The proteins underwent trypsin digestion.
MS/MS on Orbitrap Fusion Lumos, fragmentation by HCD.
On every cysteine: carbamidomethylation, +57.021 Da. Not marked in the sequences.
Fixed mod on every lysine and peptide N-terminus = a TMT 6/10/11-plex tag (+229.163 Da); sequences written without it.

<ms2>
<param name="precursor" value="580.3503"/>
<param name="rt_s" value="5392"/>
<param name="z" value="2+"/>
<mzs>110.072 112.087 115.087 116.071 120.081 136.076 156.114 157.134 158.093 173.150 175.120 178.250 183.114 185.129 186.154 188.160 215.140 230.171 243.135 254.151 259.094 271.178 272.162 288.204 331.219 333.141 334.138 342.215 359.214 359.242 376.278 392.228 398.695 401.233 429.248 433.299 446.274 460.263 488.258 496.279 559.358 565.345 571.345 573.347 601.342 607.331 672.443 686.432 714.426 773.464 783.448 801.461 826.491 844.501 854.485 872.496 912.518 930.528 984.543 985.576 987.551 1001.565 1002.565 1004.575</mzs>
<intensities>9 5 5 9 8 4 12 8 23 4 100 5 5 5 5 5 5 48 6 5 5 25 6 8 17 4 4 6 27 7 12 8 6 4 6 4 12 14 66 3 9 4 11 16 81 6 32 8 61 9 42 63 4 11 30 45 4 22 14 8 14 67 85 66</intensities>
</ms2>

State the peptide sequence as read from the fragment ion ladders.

A precursor at m/z 580.3503 with charge 2+ means a neutral mass of 1158.686 Da.

y series, C-terminal end first, starting from the mass of water plus a proton (19.018):
y1 175.120: +156.102 = R
y2 288.204: +113.084 = L/I
y3 359.242: +71.038 = A
y4 446.274: +87.032 = S
y5 559.358: +113.084 = L/I
y6 672.443: +113.085 = L/I
The gap from the last y ion to the whole peptide (MH+) is 487.25, which corresponds to tentatively E + E, after taking off the terminal +229.16

b series read N-terminus first; origin at a proton (1.007):
b1 359.214: +358.207 = E with the terminal +229.16
b2 488.258: +129.044 = E
b3 601.342: +113.084 = L/I
b4 714.426: +113.084 = L/I
b5 801.461: +87.035 = S
b6 872.496: +71.035 = A
b7 985.576: +113.080 = L/I
Beyond the last b ion, up to the whole peptide (MH+, less water): 156.11 = R

This spectrum was matched to EELLSALR, which has a computed mass of 1158.681 Da. The steps do not tell L from I, so the letters chosen there are not shown by the ladders.

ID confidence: near certain, 99%
Peak identities: R-NH3 immonium = 112.09, int. AL-CO = 157.13, y1-NH3 = 158.09, y1 = 175.12, int. AL = 185.13, int. EL-CO = 215.14, tag ion = 230.17, int. EL = 243.14, int. LSA-H2O = 254.15, y2-NH3 = 271.18, int. LSA = 272.16, y2 = 288.20, a1 = 331.22, y3-NH3 = 342.22, b1 = 359.21, y3 = 359.24, y4-NH3 = 429.25, y4 = 446.27, a2 = 460.26, b2 = 488.26, y5 = 559.36, parent-H2O(2+) = 571.35, a3 = 573.35, b3 = 601.34, y6 = 672.44, a4 = 686.43, b4 = 714.43, a5 = 773.46, b5-H2O = 783.45, b5 = 801.46, a6 = 844.50, b6-H2O = 854.49, b6 = 872.50, b7 = 985.58